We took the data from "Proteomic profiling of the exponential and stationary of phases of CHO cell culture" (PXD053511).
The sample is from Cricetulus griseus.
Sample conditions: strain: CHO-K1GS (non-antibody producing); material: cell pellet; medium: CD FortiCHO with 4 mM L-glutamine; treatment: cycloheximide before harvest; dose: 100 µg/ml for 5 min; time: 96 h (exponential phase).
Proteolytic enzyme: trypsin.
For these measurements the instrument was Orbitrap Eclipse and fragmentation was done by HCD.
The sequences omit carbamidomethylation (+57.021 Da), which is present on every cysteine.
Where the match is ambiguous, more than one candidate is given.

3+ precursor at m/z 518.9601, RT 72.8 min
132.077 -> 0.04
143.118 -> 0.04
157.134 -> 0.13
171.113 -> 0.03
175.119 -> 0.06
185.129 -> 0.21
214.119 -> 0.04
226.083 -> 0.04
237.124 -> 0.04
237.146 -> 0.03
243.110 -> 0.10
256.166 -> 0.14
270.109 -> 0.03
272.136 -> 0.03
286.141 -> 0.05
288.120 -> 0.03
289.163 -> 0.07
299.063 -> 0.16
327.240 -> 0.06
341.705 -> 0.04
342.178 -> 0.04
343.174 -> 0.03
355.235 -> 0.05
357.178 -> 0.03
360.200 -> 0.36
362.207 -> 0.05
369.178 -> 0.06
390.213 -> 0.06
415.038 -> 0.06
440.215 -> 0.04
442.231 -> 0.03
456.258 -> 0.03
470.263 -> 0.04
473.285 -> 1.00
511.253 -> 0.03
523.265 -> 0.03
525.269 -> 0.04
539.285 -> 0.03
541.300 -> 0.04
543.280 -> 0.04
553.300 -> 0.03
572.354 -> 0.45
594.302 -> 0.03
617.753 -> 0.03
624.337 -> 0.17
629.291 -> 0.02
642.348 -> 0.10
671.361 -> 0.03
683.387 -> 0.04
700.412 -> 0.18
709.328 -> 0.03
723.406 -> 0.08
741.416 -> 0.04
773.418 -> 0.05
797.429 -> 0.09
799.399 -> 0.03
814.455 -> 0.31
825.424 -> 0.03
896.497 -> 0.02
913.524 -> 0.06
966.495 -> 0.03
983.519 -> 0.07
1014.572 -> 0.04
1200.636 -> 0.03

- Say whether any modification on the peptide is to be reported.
  Nope.

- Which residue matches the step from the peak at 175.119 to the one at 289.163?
  The observed gap, 114.044, agrees with the residue mass of asparagine (N), 114.043.

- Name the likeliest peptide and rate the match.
  LAAVDATVNQVLANR [99%]

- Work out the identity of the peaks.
  175.119 -> y1; 289.163 -> y2; 360.200 -> y3; 473.285 -> y4; 237.146 -> y4++; 572.354 -> y5; 700.412 -> y6; 814.455 -> y7; 913.524 -> y8; 1014.572 -> y9; 1200.636 -> y11; 185.129 -> b2; 256.166 -> b3; 355.235 -> b4; 470.263 -> b5; 541.300 -> b6; 642.348 -> b7; 741.416 -> b8; 983.519 -> b10; 272.136 -> y2-NH3; 343.174 -> y3-NH3; 456.258 -> y4-NH3; 683.387 -> y6-NH3; 797.429 -> y7-NH3; 896.497 -> y8-NH3; 624.337 -> b7-H2O; 723.406 -> b8-H2O; 966.495 -> b10-NH3; 157.134 -> a2; 327.240 -> a4; 143.118 -> int AV-CO; 171.113 -> int AV; 214.119 -> int VN; 243.110 -> int NQ; 270.109 -> int DAT-H2O; 286.141 -> int AVD; 288.120 -> int DAT; 342.178 -> int VNQ; 357.178 -> int AAVD

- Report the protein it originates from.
  Protein disulfide-isomerase A6 (Pdia6, A0A8C2MCQ6), residues 222 to 236; it is shared, with other genes numbering 1.

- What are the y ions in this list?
  y1, y2, y3, y4, y5, y6, y7, y8, y9 and y11.

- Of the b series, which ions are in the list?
  b2, b3, b4, b5, b6, b7, b8 and b10.

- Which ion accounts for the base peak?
  m/z: 473.285 | Ion: y4 | Description: the last 4 residues (LANR), charge 1+